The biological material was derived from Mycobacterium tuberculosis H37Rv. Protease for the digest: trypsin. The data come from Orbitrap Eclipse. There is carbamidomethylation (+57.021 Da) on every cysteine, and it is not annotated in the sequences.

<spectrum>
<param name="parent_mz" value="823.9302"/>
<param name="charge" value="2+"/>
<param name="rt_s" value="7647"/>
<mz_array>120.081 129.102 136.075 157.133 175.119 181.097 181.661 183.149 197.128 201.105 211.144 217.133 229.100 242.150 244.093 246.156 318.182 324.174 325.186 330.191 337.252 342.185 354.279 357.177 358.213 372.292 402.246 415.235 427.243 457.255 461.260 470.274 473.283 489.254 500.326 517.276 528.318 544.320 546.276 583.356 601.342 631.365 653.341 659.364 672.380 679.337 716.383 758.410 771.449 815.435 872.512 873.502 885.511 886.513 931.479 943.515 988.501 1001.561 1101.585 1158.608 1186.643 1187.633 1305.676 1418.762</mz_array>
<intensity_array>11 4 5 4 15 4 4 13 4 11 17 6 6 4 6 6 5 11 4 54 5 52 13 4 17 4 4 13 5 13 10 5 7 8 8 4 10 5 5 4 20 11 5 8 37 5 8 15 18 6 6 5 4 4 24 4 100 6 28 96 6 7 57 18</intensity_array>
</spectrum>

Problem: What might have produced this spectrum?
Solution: MPLFGLGCVAGAAGVAR [confident, 99%]

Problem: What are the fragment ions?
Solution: 175.119 -> y1, 246.156 -> y2, 402.246 -> y4, 473.283 -> y5, 544.320 -> y6, 601.342 -> y7, 672.380 -> y8, 771.449 -> y9, 931.479 -> y10, 988.501 -> y11, 1101.585 -> y12, 1158.608 -> y13, 1305.676 -> y14, 653.341 -> y14^2+, 1418.762 -> y15, 758.410 -> y16^2+, 229.100 -> b2, 342.185 -> b3, 489.254 -> b4, 546.276 -> b5, 659.364 -> b6, 716.383 -> b7, 324.174 -> b3-H2O, 201.105 -> a2, 461.260 -> a4, 631.365 -> a6, 183.149 -> int PL-CO, 211.144 -> int PL, 318.182 -> int LFG, 358.213 -> int PLF, 415.235 -> int PLFG, 528.318 -> int PLFGL, 120.081 -> Imm-F

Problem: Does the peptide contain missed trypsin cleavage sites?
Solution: No missed sites.

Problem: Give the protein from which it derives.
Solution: Methyl-branched alkylpyrone synthesis polyketide synthase-like Pks11 (pks11, P9WPF3), residues 131 to 147.

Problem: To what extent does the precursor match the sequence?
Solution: The theoretical m/z is 823.9289, which gives an error of +1.6 ppm.

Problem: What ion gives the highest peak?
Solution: mz=988.501; ion=y11; description=the last 11 residues (GCVAGAAGVAR), charge 1+